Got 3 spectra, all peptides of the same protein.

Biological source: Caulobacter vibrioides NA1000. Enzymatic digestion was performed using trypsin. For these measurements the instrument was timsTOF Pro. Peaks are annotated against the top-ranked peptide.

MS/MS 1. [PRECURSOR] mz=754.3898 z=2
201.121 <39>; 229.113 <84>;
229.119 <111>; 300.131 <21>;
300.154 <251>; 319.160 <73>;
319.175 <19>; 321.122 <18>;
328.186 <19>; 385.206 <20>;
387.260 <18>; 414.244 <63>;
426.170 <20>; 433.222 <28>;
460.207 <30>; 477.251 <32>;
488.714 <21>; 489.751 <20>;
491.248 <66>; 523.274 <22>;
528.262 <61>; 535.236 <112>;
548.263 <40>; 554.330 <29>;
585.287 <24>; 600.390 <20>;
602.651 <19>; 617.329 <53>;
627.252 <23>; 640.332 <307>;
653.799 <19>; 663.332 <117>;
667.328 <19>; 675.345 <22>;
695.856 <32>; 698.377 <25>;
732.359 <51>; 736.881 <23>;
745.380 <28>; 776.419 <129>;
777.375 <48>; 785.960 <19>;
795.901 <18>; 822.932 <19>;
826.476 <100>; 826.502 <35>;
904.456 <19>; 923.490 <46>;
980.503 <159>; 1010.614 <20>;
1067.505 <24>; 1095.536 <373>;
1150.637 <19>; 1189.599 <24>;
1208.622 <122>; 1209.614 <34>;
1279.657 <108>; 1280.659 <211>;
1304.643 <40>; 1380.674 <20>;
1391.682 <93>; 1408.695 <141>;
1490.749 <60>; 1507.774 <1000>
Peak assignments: {"201.121": "a2", "229.119": "b2", "300.154": "b3", "319.160": "y3", "460.207": "int KTDD", "528.262": "b5", "535.236": "y5", "548.263": "y10(2+)", "585.287": "b6", "640.332": "y12(2+)", "663.332": "y6", "695.856": "y13-18(2+)", "732.359": "b7", "745.380": "parent-18(2+)", "776.419": "y7", "923.490": "y8", "980.503": "y9", "1095.536": "y10", "1189.599": "b11", "1208.622": "y11", "1279.657": "y12", "1304.643": "b12", "1391.682": "y13-17", "1408.695": "y13", "1507.774": "parent"}
Best hit: VEALDGFLKTDDGK
Estimated probability: 0.99

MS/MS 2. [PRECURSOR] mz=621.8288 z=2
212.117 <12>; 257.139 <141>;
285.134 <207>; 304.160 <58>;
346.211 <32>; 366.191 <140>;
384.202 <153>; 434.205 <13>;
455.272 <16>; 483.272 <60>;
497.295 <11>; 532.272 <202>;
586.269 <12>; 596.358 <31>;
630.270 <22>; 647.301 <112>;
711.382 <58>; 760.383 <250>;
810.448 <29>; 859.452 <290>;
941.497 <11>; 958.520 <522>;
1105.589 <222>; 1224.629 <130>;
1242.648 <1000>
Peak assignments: {"257.139": "a2", "285.134": "b2", "304.160": "y2", "346.211": "int FVV", "366.191": "b3-18", "384.202": "b3", "483.272": "b4", "532.272": "y4", "596.358": "b5", "630.270": "y5-17", "647.301": "y5", "711.382": "b6", "760.383": "y6", "810.448": "b7", "859.452": "y7", "941.497": "y8-17", "958.520": "y8", "1105.589": "y9", "1242.648": "parent"}
Best hit: HFVVLDVEER
Estimated probability: 0.99

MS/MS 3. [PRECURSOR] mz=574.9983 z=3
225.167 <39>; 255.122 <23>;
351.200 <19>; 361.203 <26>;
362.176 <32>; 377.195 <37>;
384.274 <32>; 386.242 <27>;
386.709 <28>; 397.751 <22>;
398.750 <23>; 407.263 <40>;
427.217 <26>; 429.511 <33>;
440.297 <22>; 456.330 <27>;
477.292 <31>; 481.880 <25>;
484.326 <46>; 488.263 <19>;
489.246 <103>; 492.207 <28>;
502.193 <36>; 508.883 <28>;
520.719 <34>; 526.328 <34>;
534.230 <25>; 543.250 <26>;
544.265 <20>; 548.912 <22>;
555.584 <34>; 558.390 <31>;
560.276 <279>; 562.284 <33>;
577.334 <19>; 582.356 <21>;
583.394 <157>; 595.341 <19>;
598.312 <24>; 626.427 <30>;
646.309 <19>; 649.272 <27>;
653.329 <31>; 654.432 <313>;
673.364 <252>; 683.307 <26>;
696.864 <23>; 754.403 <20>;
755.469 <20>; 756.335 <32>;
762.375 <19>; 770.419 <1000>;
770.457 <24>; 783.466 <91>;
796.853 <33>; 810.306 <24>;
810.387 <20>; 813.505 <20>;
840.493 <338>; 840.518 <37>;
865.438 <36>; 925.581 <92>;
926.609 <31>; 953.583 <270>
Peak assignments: {"377.195": "y7-17(2+)", "456.330": "a4", "477.292": "b9(2+)", "484.326": "b4", "489.246": "y4", "543.250": "y5-17", "560.276": "y5", "562.284": "y11-17(2+)", "582.356": "b11(2+)", "583.394": "b5", "654.432": "b6", "673.364": "y6", "770.419": "y7", "783.466": "b7", "840.493": "b8", "925.581": "a9", "953.583": "b9"}
Best hit: RLTLVAEGLPLAQADR
Estimated probability: 0.99

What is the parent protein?
Glycine--tRNA ligase beta subunit (glyS, A0A0H3C804).

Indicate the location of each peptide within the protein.
RLTLVAEGLPLAQADR (51-66), HFVVLDVEER (200-209), VEALDGFLKTDDGK (565-578).

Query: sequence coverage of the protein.
That is 40 of 692 residues, so 6%.